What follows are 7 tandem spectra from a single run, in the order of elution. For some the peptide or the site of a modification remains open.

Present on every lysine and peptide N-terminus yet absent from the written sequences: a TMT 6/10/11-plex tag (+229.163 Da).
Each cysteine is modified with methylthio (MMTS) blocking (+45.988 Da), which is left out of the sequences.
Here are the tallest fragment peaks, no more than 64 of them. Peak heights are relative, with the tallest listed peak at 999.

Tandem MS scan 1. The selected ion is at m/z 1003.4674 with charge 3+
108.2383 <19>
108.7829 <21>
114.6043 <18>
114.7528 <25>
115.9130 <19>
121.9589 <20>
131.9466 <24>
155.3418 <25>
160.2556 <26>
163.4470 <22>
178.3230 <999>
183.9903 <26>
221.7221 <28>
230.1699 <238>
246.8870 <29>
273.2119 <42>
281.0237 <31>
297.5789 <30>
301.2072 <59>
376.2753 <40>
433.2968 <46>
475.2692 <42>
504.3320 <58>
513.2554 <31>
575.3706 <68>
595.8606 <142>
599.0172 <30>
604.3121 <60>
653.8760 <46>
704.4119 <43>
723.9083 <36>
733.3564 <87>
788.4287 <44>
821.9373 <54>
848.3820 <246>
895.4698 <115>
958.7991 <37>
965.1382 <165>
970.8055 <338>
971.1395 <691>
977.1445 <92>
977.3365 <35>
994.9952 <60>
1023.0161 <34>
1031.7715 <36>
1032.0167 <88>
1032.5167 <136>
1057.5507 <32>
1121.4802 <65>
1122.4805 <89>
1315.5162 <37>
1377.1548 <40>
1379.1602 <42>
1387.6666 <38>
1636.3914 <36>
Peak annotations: intact tag (230.1699), a1 (273.2119), b1 (301.2072), y1 (376.2753), y2 (433.2968), b3 (475.2692), y3 (504.3320), y4 (575.3706), y7²⁺ (595.8606), b4 (604.3121), y5 (704.4119), b5 (733.3564), b6 (848.3820), y14-H2O²⁺ (895.4698), precursor-H3PO4³⁺ (970.8055), precursor-H3PO4³⁺+i (971.1395), y17-H3PO4²⁺ (1032.0167), y17-H3PO4²⁺+i (1032.5167)
Putative peptide: ASSEEDGT[+79.9663]N[+0.9840]GASEASDEKEAAGK (confidence 50%); ASSEEDGTNGAS[+79.9663]EASDEKEAAGK isolated at M+1 (confidence 15%); ASSEEDGTNGASEAS[+79.9663]DEKEAAGK isolated at M+1 (confidence 15%)
Source protein: Very-long-chain (3R)-3-hydroxyacyl-CoA dehydratase 1 (Hacd1, Q9QY80); Residues: 35-57; Neutral mass: 3007.380 Da

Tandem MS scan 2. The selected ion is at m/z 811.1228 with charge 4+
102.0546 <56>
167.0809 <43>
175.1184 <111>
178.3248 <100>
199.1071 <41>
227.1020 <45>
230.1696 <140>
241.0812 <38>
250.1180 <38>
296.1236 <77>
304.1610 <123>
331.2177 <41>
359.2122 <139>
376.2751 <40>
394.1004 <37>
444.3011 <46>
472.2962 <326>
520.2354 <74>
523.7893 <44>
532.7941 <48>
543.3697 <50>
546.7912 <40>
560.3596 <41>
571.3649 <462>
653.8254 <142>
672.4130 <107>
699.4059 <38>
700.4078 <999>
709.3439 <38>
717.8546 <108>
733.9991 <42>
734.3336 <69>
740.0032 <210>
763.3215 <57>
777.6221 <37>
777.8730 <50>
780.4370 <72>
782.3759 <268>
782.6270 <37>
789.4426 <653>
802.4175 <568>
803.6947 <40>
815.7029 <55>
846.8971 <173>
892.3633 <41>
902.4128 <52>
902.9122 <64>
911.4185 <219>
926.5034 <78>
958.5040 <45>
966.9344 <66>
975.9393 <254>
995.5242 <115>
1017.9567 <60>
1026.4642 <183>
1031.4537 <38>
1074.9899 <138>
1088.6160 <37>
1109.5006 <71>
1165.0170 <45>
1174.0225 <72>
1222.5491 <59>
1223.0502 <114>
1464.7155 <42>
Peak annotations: imm E (102.0546), y1 (175.1184), internal-PT (199.1071), internal-EP (227.1020), intact tag (230.1696), y2 (304.1610), a1 (331.2177), b1 (359.2122), internal-PES[+79.9663] (394.1004), a2 (444.3011), b2 (472.2962), y4 (520.2354), a3 (543.3697), b3 (571.3649), y9²⁺ (653.8254), a4 (672.4130), b4 (700.4078), y10-NH3²⁺ (709.3439), y10²⁺ (717.8546), y6 (763.3215), y11²⁺ (782.3759), y12²⁺ (846.8971), y7 (892.3633), y13-H2O²⁺ (902.4128), y13-NH3²⁺ (902.9122), y13²⁺ (911.4185), b6 (926.5034), y14-H2O²⁺ (966.9344), y14²⁺ (975.9393), b7-H3PO4 (995.5242), y15-NH3²⁺ (1017.9567), y15²⁺ (1026.4642), y16²⁺ (1074.9899), y17-H3PO4²⁺ (1109.5006), y18-H3PO4²⁺ (1174.0225), y19-H3PO4²⁺ (1222.5491), y19-H3PO4²⁺+i (1223.0502)
Putative peptide: ELVEPES[+79.9663]PTEEQ[+0.9840]EQGKENESEER (confidence 90%)
Source protein: Smoothelin-like protein 1 (Smtnl1, Q99LM3); Residues: 209-231; Neutral mass: 3240.462 Da; Order taken from the database: P5-E6, G15-K16, N18-E19, S20-E21

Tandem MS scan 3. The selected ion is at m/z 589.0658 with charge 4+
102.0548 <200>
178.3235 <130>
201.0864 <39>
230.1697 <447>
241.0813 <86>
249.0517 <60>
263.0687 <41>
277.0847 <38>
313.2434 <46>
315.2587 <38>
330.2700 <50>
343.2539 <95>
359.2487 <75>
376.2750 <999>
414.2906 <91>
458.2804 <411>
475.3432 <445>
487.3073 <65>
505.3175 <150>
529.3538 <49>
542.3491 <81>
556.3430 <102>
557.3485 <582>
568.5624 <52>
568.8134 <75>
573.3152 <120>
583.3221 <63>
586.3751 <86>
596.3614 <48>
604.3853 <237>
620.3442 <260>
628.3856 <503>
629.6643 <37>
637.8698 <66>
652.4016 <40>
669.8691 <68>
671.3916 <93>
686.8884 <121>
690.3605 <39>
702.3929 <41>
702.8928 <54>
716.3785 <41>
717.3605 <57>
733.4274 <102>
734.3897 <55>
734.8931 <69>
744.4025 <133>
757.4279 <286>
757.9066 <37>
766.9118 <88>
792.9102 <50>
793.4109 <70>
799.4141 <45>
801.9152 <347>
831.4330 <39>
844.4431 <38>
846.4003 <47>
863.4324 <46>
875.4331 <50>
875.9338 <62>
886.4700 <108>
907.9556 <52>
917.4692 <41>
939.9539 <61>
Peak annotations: imm E (102.0548), internal-AE (201.0864), intact tag (230.1697), internal-DM[+15.9949] (263.0687), internal-M[+15.9949]E (277.0847), a1 (315.2587), b1 (343.2539), y1-NH3 (359.2487), y1 (376.2750), b2 (458.2804), y2 (475.3432), internal-EK (487.3073), a3 (529.3538), b3 (557.3485), y3-H2O (586.3751), y3 (604.3853), b4 (628.3856), y7-CH4SO²⁺ (637.8698), y7²⁺ (669.8691), b8²⁺ (686.8884), y8-CH4SO²⁺ (702.3929), y8-CH4SO²⁺+i (702.8928), internal-EKDD (717.3605), y8²⁺ (734.3897), y8²⁺+i (734.8931), b9²⁺ (744.4025), b5 (757.4279), b10-H2O²⁺ (792.9102), b10-H2O²⁺+i (793.4109), b10²⁺ (801.9152), y10-CH4SO²⁺ (831.4330), y10²⁺ (863.4324), b11²⁺ (875.4331), b11²⁺+i (875.9338), b6 (886.4700), b12²⁺ (939.9539)
Putative peptide: IDVAEEEKDDM[+15.9949]EVK (confidence 75%)
Neutral mass: 2352.234 Da

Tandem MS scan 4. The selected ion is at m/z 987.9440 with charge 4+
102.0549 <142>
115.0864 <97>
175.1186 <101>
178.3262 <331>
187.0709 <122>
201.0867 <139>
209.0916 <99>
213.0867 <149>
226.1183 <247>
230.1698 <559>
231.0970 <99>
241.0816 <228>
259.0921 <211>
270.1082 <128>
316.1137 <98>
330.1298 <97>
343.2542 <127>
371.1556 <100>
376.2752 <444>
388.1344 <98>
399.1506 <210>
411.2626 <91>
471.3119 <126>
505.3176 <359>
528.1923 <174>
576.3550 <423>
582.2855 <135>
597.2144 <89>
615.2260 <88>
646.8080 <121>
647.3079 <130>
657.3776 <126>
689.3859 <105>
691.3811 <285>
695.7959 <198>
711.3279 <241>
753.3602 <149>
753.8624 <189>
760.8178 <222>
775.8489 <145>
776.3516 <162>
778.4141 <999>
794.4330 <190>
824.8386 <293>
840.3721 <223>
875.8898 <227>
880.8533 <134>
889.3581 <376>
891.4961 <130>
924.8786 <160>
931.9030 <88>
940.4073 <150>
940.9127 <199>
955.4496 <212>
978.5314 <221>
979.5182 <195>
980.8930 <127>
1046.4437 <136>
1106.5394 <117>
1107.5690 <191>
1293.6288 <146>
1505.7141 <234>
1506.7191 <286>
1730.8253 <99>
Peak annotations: imm E (102.0549), internal-GE (187.0709), internal-EA (201.0867), internal-PD (213.0867), internal-QP (226.1183), intact tag (230.1698), internal-EE-CO (231.0970), internal-EE-H2O (241.0816), internal-EE (259.0921), internal-PDG (270.1082), internal-GEE (316.1137), internal-EEA (330.1298), b1 (343.2542), y1 (376.2752), internal-EEE (388.1344), internal-PDGE (399.1506), b2 (471.3119), y2 (505.3176), internal-PDGEE (528.1923), y3 (576.3550), b9-H3PO4²⁺ (582.2855), internal-PDGEES (615.2260), b10-H3PO4²⁺ (646.8080), b10-H3PO4²⁺+i (647.3079), b4 (657.3776), y4 (691.3811), b10²⁺ (695.7959), b11-H3PO4²⁺ (711.3279), y12²⁺ (753.3602), y12²⁺+i (753.8624), b12-H3PO4²⁺ (775.8489), b12-H3PO4²⁺+i (776.3516), y5 (778.4141), b5 (794.4330), b12²⁺ (824.8386), b13-H3PO4²⁺ (840.3721), b14-H3PO4²⁺ (875.8898), b13-NH3²⁺ (880.8533), b13²⁺ (889.3581), y6 (891.4961), b14²⁺ (924.8786), b15-H3PO4²⁺ (940.4073), b15-H3PO4²⁺+i (940.9127), y7 (978.5314), b15-NH3²⁺ (980.8930), b8-H3PO4 (1106.5394), y8 (1107.5690), y10 (1293.6288), y12 (1505.7141), y12+i (1506.7191), y14 (1730.8253)
Putative peptide: LQGEHS[+79.9663]QN[+0.9840]GEEEEAEIQPQPDGEESISDAEK (confidence 85%)
Source protein: RILP-like protein 1 (Rilpl1, Q9JJC6); Residues: 254-284; Neutral mass: 3947.747 Da; Order taken from the database: G3-E4, S6-E10, E15-Q17, P18-Q19, P20-D21, G22-E23

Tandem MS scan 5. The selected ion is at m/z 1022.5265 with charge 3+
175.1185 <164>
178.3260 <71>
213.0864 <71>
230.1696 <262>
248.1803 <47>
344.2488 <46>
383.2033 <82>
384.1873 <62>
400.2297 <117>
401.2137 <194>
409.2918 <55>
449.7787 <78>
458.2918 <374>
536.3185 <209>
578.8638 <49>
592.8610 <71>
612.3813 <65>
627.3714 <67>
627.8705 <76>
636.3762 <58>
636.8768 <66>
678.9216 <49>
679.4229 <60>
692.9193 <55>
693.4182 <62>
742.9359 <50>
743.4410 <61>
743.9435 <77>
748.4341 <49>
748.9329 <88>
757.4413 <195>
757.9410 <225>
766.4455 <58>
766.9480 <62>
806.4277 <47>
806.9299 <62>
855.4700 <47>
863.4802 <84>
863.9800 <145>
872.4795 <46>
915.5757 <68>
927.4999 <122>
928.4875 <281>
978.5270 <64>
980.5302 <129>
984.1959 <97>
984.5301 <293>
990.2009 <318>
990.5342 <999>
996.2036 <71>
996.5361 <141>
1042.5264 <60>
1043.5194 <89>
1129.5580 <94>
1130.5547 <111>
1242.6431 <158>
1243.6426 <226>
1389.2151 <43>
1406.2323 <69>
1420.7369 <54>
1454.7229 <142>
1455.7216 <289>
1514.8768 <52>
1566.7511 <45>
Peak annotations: y1 (175.1185), intact tag (230.1696), y3-NH3 (383.2033), y3 (400.2297), b4-NH3²⁺ (449.7787), b4²⁺ (458.2918), b6-H3PO4²⁺ (536.3185), b7-H3PO4²⁺ (592.8610), y5 (612.3813), b8-H3PO4²⁺ (636.3762), b8-H3PO4²⁺+i (636.8768), b9-H3PO4²⁺ (692.9193), b9-H3PO4²⁺+i (693.4182), b10-H3PO4²⁺ (757.4413), b10-H3PO4²⁺+i (757.9410), b10²⁺ (806.4277), b10²⁺+i (806.9299), b12-H3PO4²⁺ (863.4802), b12-H3PO4²⁺+i (863.9800), b4 (915.5757), y9 (927.4999)
Putative peptide: RGKDSS[+79.9663]ISLEPDLSNGGSNIVPQR isolated at M+1 (confidence 55%); RGKDS[+79.9663]SISLEPDLSNGGSNIVPQR isolated at M+1 (confidence 20%)
Positional isomers that this scan does not fully resolve.
Neutral mass: 3064.558 Da (M+1 peak)

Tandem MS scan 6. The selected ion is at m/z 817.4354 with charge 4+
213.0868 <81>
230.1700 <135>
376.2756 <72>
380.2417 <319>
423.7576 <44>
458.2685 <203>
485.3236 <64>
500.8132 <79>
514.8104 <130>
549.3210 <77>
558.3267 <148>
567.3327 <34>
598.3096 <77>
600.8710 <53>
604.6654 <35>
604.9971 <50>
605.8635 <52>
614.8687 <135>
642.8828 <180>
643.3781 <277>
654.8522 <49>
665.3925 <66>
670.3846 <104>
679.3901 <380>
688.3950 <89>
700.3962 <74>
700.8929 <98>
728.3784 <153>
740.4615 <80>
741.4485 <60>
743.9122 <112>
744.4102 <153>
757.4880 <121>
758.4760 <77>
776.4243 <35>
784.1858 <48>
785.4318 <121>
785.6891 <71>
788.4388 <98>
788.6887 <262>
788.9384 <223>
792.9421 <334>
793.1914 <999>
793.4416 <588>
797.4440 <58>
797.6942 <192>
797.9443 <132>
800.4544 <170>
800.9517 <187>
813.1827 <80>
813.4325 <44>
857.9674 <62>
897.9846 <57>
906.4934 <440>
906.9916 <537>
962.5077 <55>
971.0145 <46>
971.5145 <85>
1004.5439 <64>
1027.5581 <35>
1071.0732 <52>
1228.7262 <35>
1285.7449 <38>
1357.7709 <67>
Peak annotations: internal-PD (213.0868), intact tag (230.1700), y1 (376.2756), b3²⁺ (380.2417), b4²⁺ (423.7576), b5-H2O²⁺ (458.2685), y6²⁺ (485.3236), b6-H2O²⁺ (514.8104), b7-H3PO4²⁺ (558.3267), b7-H2O²⁺ (598.3096), y15³⁺ (604.6654), y15³⁺+i (604.9971), y9-NH3²⁺ (605.8635), b8-H3PO4²⁺ (614.8687), y10²⁺ (642.8828), b8-H2O²⁺ (654.8522), b9-H3PO4²⁺ (679.3901), y11²⁺ (700.3962), y11²⁺+i (700.8929), b9²⁺ (728.3784), y4-NH3 (740.4615), y12²⁺ (743.9122), y12²⁺+i (744.4102), y4 (757.4880), b11-H3PO4²⁺ (785.4318), precursor-H3PO4⁴⁺ (792.9421), precursor-H3PO4⁴⁺+i (793.1914), precursor-H3PO4⁴⁺+2i (793.4416), y13²⁺ (800.4544), y13²⁺+i (800.9517), precursor-NH3⁴⁺ (813.1827), precursor-NH3⁴⁺+i (813.4325), y14²⁺ (857.9674), y15-NH3²⁺ (897.9846), y15²⁺ (906.4934), y15²⁺+i (906.9916), y16-NH3²⁺ (962.5077), y16²⁺ (971.0145), b15-H3PO4²⁺ (971.5145), y17²⁺ (1027.5581), b8-H3PO4 (1228.7262), b9-H3PO4 (1357.7709)
Putative peptide: GKDSSIS[+79.9663]LEPDLSN[+0.9840]GGSNIVPQRK (confidence 85%)
Source protein: Cardiomyopathy-associated protein 5 (Cmya5, Q70KF4); Residues: 262-285; Neutral mass: 3265.712 Da; Order taken from the database: G1-D3, S5-S7, G15-N18, I19-V20, P21-R23

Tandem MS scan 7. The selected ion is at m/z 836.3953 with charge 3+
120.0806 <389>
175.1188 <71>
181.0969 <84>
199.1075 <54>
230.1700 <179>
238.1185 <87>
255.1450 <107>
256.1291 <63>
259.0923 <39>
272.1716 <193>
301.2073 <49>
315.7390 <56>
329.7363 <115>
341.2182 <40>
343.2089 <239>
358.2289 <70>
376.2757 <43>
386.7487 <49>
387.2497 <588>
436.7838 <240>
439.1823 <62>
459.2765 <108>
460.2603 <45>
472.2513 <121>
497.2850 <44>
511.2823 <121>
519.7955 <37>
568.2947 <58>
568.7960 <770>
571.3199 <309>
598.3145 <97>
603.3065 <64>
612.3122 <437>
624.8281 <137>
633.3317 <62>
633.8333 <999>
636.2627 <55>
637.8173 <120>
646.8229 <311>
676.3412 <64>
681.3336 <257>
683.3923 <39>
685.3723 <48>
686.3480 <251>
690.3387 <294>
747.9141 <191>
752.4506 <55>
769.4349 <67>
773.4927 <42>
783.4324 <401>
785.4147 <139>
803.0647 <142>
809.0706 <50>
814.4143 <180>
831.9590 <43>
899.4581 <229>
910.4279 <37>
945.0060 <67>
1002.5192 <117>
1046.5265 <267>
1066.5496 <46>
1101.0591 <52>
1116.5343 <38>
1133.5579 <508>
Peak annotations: imm F (120.0806), y1 (175.1188), intact tag (230.1700), y2-NH3 (255.1450), y2 (272.1716), b1 (301.2073), b2²⁺ (329.7363), y3 (343.2089), b3²⁺ (387.2497), b4²⁺ (436.7838), y4 (472.2513), b5²⁺ (511.2823), b6²⁺ (568.7960), y5 (571.3199), b7-H2O²⁺ (603.3065), b7²⁺ (612.3122), y6 (686.3480), b3 (773.4927), y7 (785.4147), y8 (899.4581), y9 (1046.5265), y10-NH3 (1116.5343), y10 (1133.5579)
Putative peptide: AKDVCDSCSFNVDVEAPR isolated at M+2 (confidence 99%)
Source protein: Myosin-binding protein C, fast-type (Mybpc2, Q5XKE0); Residues: 136-153; Neutral mass: 2506.164 Da (M+2 peak); Order taken from the database: none

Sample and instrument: Material from Mus musculus was analysed. Conditions of this sample: strain: C57BL/6J; material: quadriceps muscle; extract: TiO2 phosphopeptide enrichment (acetyl-lysine flow-through); sex: female; mixed groups: young, aged, aged + Corylin, pooled reference. Peptides were produced with trypsin as the protease. Mass spectrometer: Orbitrap Fusion Lumos.